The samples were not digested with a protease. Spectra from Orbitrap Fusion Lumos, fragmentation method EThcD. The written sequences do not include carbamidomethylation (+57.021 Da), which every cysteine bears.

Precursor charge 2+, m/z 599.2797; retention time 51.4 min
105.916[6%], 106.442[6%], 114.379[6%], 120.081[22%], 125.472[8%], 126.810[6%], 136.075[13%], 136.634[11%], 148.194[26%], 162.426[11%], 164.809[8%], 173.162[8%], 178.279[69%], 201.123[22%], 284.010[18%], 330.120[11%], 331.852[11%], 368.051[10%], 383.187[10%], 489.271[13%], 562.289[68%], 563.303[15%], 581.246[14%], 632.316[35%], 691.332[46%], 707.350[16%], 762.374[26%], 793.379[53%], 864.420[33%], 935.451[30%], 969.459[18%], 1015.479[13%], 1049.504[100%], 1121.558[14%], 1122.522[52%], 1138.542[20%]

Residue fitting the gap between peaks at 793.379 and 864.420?
The match is alanine (A): gap 71.041, residue mass 71.037.

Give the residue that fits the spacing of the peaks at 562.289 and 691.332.
The spacing comes out at 129.043. That corresponds to glutamate (E), residue mass 129.043.

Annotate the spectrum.
707.350 (y6); 969.459 (y8); 562.289 (z5); 691.332 (z6); 793.379 (c6); 864.420 (c7); 935.451 (c8); 1049.504 (c9); 201.123 (a2); 120.081 (immonium F)

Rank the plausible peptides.
* EVFDERAANF [0.99]